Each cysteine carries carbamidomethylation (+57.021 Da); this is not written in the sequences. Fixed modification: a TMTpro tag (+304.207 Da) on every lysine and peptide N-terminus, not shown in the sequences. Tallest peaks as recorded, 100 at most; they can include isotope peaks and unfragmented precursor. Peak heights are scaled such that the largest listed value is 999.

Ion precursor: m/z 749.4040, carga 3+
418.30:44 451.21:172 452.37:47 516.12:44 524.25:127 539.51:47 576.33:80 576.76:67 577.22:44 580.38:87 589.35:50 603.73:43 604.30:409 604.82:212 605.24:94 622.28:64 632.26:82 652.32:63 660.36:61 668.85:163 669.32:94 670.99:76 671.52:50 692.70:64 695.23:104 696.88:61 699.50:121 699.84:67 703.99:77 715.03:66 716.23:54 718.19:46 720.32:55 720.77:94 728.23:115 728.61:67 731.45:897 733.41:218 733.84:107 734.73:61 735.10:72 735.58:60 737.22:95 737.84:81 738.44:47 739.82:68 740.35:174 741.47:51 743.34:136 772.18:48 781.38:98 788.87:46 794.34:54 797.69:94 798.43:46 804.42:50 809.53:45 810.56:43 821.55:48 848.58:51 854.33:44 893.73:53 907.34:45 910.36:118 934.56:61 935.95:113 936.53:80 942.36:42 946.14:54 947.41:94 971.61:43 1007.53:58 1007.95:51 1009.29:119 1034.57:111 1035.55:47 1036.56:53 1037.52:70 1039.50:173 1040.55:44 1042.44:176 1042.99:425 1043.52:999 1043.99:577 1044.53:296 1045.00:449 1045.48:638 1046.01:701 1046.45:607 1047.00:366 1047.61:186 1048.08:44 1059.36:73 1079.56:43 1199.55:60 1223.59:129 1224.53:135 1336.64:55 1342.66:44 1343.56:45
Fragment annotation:
| m/z | ion |
|---|---|
| 451.21 | y1 +K |
| 821.55 | y4 +TLR |
| 524.25 | y6^2 +PE |
| 604.30 | y7^2 +C |
| 1336.64 | y8 +E |
| 668.85 | y8^2 |
| 733.41 | y9^2 +E |
| 797.69 | y10^2 +E |
| 935.95 | y12^2 +YL |
| 652.32 | b3 +AYL |
| 781.38 | b4 +E |
| 910.36 | b5 +E |
| 1039.50 | b6 +E |
| 1199.55 | b7 +C |
| 743.34 | precursor-H2O^3 |
| 452.37 | y1 iso1 |
| 1040.55 | b6 iso1 |
Assignment: AYLEEECPETLRK
Posterior probability: 90%
Modified residues: only the fixed ones; Calculated mass: 2245.1910 Da; Mass error: -0.4 ppm; Explained intensity: 16%; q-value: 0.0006; Observed mass: 2245.190 Da

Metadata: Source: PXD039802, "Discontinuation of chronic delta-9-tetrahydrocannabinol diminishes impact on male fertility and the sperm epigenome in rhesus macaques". The analysed material came from Macaca mulatta. Experimental condition: run type: fraction series; material: seminal fluid; mixed conditions: pre-THC, moderate THC, heavy THC and post-discontinuation samples plus pooled reference. Protease for the digest: trypsin. MS used: Orbitrap Fusion. Fragment masses are of low resolution, good to about 0.5 m/z.